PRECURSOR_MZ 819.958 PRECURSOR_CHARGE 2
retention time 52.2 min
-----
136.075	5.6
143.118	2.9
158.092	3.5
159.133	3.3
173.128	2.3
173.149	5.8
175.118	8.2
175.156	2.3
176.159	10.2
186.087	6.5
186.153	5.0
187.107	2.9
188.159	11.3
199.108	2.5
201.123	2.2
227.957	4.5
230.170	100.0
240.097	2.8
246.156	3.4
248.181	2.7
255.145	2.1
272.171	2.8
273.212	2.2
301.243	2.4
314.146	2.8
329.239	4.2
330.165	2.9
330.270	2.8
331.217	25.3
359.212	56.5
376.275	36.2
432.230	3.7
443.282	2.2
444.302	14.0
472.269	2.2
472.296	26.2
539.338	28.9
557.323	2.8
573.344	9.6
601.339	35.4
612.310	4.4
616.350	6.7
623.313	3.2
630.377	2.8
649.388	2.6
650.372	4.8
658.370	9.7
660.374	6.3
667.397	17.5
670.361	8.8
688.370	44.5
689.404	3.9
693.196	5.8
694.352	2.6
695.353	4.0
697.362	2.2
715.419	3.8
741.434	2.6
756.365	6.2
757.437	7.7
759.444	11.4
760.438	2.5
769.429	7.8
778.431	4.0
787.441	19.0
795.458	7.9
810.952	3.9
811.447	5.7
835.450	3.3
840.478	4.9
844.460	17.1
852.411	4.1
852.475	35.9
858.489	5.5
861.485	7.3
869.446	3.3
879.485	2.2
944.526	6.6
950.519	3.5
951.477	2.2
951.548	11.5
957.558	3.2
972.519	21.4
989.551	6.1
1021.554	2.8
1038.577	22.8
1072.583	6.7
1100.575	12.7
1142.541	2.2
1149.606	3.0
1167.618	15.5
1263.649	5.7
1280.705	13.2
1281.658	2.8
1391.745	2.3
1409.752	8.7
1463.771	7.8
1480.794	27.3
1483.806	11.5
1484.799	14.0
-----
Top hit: [TMT6plex]-EIESVGQQYK[TMT6plex]
Conf.: very high, 99%
Modifications: a TMT 6/10/11-plex tag on the N-terminus and a TMT 6/10/11-plex tag on K10 | Molecular formula: C67[13C]8H121N15[15N]2O23 | Bond coverage: 9 of 9 | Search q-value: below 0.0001 | Species: Drosophila melanogaster | Order not fixed by the main ion series: none
Peaks accounted for: 376.28 = y1 | 539.34 = y2 | 667.40 = y3 | 795.46 = y4 | 852.48 = y5 | 951.55 = y6 | 1038.58 = y7 | 1167.62 = y8 | 1280.71 = y9 | 359.21 = b1 | 472.30 = b2 | 601.34 = b3 | 688.37 = b4 | 787.44 = b5 | 844.46 = b6 | 972.52 = b7 | 1100.58 = b8 | 1263.65 = b9 | 649.39 = y3-H2O | 650.37 = y3-NH3 | 778.43 = y4-NH3 | 835.45 = y5-NH3 | 1021.55 = y7-NH3 | 1149.61 = y8-H2O | 670.36 = b4-H2O | 769.43 = b5-H2O | 331.22 = a1 | 444.30 = a2 | 573.34 = a3 | 660.37 = a4 | 759.44 = a5 | 944.53 = a7 | 1072.58 = a8 | 810.95 = p-H2O++ | 811.45 = p-NH3++ | 158.09 = internal GQ-CO | 186.09 = internal GQ | 187.11 = internal SV | 314.15 = internal GQQ | 330.17 = internal IES | 136.08 = Imm-Y | 230.17 = cleaved tag

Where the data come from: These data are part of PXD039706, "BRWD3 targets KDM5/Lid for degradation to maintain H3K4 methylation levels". Sample from Drosophila melanogaster. Recorded for this sample: material: embryos; time: 18-24 h after egg laying; extract: anti-HA immunoprecipitation; mixed conditions: BRWD3-HA IP and Oregon-R control IP, 3 replicates each. Enzyme: trypsin. Instrument: Orbitrap Fusion (fragmentation by HCD).